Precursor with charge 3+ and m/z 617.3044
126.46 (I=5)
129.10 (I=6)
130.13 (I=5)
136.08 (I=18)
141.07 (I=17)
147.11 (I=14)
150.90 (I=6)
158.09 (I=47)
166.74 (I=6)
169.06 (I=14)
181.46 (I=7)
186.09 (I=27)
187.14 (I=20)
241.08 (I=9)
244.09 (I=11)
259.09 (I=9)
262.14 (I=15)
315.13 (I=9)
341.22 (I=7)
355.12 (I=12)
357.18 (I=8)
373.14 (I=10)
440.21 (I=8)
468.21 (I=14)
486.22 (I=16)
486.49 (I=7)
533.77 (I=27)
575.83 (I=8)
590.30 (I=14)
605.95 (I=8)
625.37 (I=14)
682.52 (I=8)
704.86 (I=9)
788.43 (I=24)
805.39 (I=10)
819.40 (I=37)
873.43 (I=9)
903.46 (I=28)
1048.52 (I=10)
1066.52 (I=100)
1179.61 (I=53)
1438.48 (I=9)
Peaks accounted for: y1 (147.11) | y2 (262.14) | y5 (625.37) | y6 (788.43) | y7 (903.46) | y8 (1066.52) | y8++ (533.77) | y9 (1179.61) | y9++ (590.30) | b2 (186.09) | b3 (315.13) | y1-H2O (129.10) | y8-H2O (1048.52) | b2-NH3 (169.06) | a2 (158.09) | int EE-H2O (241.08) | int EN (244.09) | int EE (259.09) | int NLI (341.22) | int EEN-H2O (355.12) | int ENL (357.18) | int EEN (373.14) | int EENL (486.22) | immonium Y (136.08)
Interpretation: NAEENLIYDYHLIDK
Posterior probability: 99%
Modified residues: none | Chemical formula: C83H124N20O28 | Monoisotopic mass: 1848.8894 Da | Matched intensity: 72% | Backbone bonds with an ion: 9 of 14 | Protein match: Transcobalamin-1 (TCN1, P20061) | Protein's organism: Homo sapiens

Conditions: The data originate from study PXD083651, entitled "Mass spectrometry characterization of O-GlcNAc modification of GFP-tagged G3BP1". Organisms in this study: Homo sapiens and Rattus norvegicus. Sample details: strain: H9c2; material: cardiomyoblast cells, GFP-Trap eluate gel band; genotype: overexpression of human EGFP-G3BP1 (adenovirus); dose: MOI 50; time: 24 h after transduction; medium: DMEM with 10% fetal bovine serum; extract: GFP-Trap pull-down, in-gel trypsin digest; fraction: gel bands a-b (~79 kDa doublet). Peptides were produced with trypsin as the protease. The measurements used Orbitrap Fusion Lumos as the mass spectrometer and HCD for fragmentation.